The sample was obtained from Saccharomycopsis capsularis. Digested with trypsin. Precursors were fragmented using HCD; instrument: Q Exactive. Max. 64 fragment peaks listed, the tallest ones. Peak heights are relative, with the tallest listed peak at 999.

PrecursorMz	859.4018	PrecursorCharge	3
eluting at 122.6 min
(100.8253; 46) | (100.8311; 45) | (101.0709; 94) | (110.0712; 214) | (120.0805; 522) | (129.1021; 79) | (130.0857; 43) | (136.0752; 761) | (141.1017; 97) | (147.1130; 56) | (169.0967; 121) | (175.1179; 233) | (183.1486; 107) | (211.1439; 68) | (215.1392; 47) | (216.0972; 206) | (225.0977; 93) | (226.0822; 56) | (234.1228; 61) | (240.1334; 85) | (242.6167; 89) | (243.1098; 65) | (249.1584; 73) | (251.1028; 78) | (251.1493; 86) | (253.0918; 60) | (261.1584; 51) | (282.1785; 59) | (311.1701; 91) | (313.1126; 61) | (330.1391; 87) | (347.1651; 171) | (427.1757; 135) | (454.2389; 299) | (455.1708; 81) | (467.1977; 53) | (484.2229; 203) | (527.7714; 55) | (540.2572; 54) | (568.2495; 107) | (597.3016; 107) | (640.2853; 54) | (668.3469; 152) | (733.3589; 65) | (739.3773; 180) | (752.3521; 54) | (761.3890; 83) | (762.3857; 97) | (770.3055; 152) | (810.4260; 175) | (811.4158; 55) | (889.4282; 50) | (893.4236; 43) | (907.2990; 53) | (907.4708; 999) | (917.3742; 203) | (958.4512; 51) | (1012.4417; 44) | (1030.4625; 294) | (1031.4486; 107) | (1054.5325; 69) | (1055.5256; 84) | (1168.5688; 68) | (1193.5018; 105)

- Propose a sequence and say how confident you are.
  MADHLSDFLYSQNFPAAAIHGDR
Est. probability: 99%

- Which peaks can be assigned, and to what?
  101.0709 (Q immonium); 110.0712 (H immonium); 120.0805 (F immonium); 136.0752 (Y immonium); 141.1017 (int PA-CO); 169.0967 (int PA); 175.1179 (y1); 216.0972 (int SQ); 225.0977 (int DH-CO); 240.1334 (int PAA); 242.6167 (y4^2); 251.1028 (int YS); 251.1493 (int HL); 253.0918 (int DH); 261.1584 (int FL); 311.1701 (int PAAA); 330.1391 (y3-NH3); 347.1651 (y3); 427.1757 (a4); 454.2389 (y9^2); 455.1708 (b4); 467.1977 (y4-NH3); 484.2229 (y4); 527.7714 (y10^2); 540.2572 (a5); 568.2495 (b5); 597.3016 (y5); 668.3469 (y6); 739.3773 (y7); 770.3055 (b7); 810.4260 (y8); 907.4708 (y9); 917.3742 (b8); 1012.4417 (b9-H2O); 1030.4625 (b9); 1054.5325 (y10); 1168.5688 (y11); 1193.5018 (b10)

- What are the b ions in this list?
  b4, b5, b7, b8, b9 and b10.

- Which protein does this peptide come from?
  RNA helicase (DASC09_000610, A0AAV5QD93, Saccharomycopsis crataegensis), residues 429 to 451.

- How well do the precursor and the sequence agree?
  Theory gives m/z 859.4044; the error is then -3.0 ppm.